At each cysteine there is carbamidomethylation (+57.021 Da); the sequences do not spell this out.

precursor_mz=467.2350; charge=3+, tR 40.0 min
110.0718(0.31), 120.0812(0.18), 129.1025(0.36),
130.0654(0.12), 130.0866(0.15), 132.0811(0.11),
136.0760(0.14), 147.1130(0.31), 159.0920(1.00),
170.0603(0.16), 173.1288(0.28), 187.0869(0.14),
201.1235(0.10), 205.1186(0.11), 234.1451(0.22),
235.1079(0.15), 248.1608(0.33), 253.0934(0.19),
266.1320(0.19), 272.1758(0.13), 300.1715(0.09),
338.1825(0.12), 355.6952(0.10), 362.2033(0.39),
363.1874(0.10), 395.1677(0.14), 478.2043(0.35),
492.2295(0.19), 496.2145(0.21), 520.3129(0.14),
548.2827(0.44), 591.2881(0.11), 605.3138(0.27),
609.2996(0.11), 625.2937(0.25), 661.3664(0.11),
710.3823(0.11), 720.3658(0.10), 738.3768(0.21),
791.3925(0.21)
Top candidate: HDAATIWLEDTK [0.99]
Molecular formula: C62H94N16O21
Theoretical neutral mass: 1398.6779 Da
Precursor error: +3.7 ppm
Matched intensity: 54%
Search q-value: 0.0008
From protein: Uncharacterized protein LOC116295464 (LOC116295464, A0A6P8HUT7)
Observed mass: 1398.683 Da
Explained peaks:
ion	m/z
y(1)	147.1130
y(2)	248.1608
y(3)	363.1874
y(4)	492.2295
y(5)	605.3138
y(6)	791.3925
b(2)	253.0934
b(4)	395.1677
b(5)	496.2145
b(6)	609.2996
y(1)-18	129.1025
y(1)-17	130.0866
b(5)-18	478.2043
b(6)-18	591.2881
IW-28 internal	272.1758
IW internal	300.1715
imm H	110.0718
imm W	159.0920

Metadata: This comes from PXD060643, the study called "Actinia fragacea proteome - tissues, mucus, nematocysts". The sample material stems from Actinia fragacea. Recorded for this sample: extract: SDT buffer protein extract, trypsin digest. Proteins were cut into peptides with trypsin. Spectra were acquired by HCD fragmentation; the instrument was Q Exactive HF.